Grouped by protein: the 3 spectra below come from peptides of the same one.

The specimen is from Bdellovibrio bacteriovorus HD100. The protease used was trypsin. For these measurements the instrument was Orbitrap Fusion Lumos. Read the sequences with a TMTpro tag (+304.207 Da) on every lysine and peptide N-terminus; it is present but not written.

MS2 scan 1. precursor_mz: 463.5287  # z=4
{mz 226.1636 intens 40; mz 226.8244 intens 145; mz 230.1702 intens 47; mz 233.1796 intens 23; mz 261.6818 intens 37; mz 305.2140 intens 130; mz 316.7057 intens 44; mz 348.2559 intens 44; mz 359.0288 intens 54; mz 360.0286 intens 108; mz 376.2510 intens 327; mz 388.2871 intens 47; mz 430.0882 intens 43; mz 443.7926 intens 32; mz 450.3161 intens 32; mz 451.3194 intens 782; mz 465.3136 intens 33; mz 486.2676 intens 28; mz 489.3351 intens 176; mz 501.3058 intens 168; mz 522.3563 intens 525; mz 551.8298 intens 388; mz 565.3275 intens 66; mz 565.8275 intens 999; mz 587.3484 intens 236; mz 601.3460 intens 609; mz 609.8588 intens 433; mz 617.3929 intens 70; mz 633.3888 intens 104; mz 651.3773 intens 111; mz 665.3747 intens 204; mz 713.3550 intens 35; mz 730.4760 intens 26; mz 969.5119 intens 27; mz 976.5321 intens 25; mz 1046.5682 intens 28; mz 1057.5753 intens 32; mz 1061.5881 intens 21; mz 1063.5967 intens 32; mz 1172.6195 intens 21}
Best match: AIQIRDEAQAK 0.99
Peak labels: y(1)^2 (226.1636), y(2)^2 (261.6818), tag ion (305.2140), a(1) (348.2559), b(1) (376.2510), b(5)^2 (443.7926), y(1) (451.3194), b(2) (489.3351), b(6)^2 (501.3058), y(2) (522.3563), b(7)^2 (565.8275), b(8)^2 (601.3460), b(3) (617.3929), y(3)-NH3 (633.3888), b(9)^2 (665.3747), b(4) (730.4760)

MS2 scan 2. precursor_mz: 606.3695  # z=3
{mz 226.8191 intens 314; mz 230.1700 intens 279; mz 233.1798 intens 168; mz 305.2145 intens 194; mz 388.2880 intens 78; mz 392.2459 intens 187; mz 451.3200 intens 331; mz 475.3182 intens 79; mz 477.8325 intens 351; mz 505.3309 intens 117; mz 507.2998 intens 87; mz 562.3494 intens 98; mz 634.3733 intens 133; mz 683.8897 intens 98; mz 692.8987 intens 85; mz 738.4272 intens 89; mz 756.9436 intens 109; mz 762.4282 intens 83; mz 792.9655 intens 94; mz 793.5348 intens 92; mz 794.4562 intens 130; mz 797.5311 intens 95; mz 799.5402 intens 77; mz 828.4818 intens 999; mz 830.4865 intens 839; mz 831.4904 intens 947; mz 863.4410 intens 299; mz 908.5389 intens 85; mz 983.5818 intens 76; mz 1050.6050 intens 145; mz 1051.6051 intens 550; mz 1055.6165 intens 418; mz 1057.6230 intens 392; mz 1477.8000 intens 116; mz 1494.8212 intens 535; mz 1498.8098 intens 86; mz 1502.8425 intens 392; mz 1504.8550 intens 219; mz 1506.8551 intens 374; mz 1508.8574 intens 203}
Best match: SLENDAKK 0.99
Peak labels: tag ion (305.2145), b(1) (392.2459), y(1) (451.3200), y(3)^2 (477.8325), b(2) (505.3309), b(3) (634.3733), b(7)^2 (683.8897), b(5) (863.4410)

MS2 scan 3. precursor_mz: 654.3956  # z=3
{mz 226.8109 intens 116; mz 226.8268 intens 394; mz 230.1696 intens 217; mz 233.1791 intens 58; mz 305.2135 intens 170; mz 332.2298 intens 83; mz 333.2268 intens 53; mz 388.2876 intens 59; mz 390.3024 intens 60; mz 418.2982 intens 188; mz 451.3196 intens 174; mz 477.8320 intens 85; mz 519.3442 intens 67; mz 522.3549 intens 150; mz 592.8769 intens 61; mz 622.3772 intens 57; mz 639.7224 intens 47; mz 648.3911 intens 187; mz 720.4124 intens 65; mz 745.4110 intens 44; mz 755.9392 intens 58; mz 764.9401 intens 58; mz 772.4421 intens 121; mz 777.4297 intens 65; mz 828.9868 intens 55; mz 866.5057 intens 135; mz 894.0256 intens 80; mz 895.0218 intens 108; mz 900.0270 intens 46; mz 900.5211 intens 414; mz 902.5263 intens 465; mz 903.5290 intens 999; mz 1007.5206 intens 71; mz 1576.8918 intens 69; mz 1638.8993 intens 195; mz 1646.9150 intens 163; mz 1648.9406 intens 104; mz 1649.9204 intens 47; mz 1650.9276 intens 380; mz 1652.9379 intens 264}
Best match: LTEETEKAK 0.99
Peak labels: tag ion (305.2135), a(1) (390.3024), b(1) (418.2982), y(1) (451.3196), y(3)^2 (477.8320), b(2) (519.3442), y(2) (522.3549), y(5)^2 (592.8769), b(3) (648.3911), b(7)^2 (720.4124), b(8)^2 (755.9392), y(8)^2 (772.4421), b(4) (777.4297), b(6) (1007.5206)

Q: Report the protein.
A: Uncharacterized protein (Bd2697, Q6MJS2).

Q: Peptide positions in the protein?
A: SLENDAKK (86-93), AIQIRDEAQAK (140-150), LTEETEKAK (344-352).

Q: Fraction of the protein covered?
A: 7% of the protein: 28 of 407 residues.